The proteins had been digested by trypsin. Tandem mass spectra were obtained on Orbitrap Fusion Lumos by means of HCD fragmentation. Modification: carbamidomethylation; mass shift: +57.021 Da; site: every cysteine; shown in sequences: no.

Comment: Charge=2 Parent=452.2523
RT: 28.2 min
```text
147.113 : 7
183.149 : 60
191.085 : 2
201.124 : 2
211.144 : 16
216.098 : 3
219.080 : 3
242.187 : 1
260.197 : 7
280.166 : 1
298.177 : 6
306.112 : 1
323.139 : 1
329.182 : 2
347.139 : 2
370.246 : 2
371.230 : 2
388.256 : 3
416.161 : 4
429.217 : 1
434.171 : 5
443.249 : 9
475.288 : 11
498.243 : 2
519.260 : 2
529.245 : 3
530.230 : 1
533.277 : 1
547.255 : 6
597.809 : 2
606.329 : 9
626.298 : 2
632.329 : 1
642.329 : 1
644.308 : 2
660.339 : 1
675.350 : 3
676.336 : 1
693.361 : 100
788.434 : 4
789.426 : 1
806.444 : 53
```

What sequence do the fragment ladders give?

Taking the precursor at m/z 452.2523 with its charge of 2+, we get a neutral mass of 902.490 Da.

Reading from the C-terminal end, the y series starts at water plus a proton (19.018):
y1 147.113: +128.095 = K
y2 260.197: +113.084 = L/I
y3 388.256: +128.059 = Q
y4 475.288: +87.032 = S
y5 606.329: +131.041 = M
y6 693.361: +87.032 = S
y7 806.444: +113.083 = L/I
Subtract the last y ion from the whole peptide (MH+): 97.05 = P

The b-ion series, read from the N-terminus, with a start of 1.007 (one proton):
b2 211.144: +210.137 = a gap that may be L/I + P (this step gives no order)
b3 298.177: +87.033 = S
b4 429.217: +131.040 = M
b6 644.308: +215.091 = a gap that may be N + T, or Q + S (this step gives no order)
Delta mass, final b ion to full peptide (MH+ minus water): 241.18 = a gap that may be K + L/I (this step gives no order)

matched_peptide = PLSMSQLK; calculated_mass = 902.490 Da. Note that the steps do not separate L from I.

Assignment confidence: very high
Peak labels: 147.11: y(1); 260.20: y(2); 388.26: y(3); 475.29: y(4); 606.33: y(5); 693.36: y(6); 806.44: y(7); 211.14: b(2); 298.18: b(3); 429.22: b(4); 644.31: b(6); 242.19: y(2)-H2O; 370.25: y(3)-H2O; 371.23: y(3)-NH3; 675.35: y(6)-H2O; 676.34: y(6)-NH3; 788.43: y(7)-H2O; 789.43: y(7)-NH3; 280.17: b(3)-H2O; 498.24: b(5)-H2O; 626.30: b(6)-H2O; 183.15: a(2); 443.25: prec-H2O^2; 191.09: internal SM-CO; 201.12: internal LS; 216.10: internal SQ; 219.08: internal SM; 306.11: internal SMS; 329.18: internal SQL; 347.14: internal MSQ; 434.17: internal SMSQ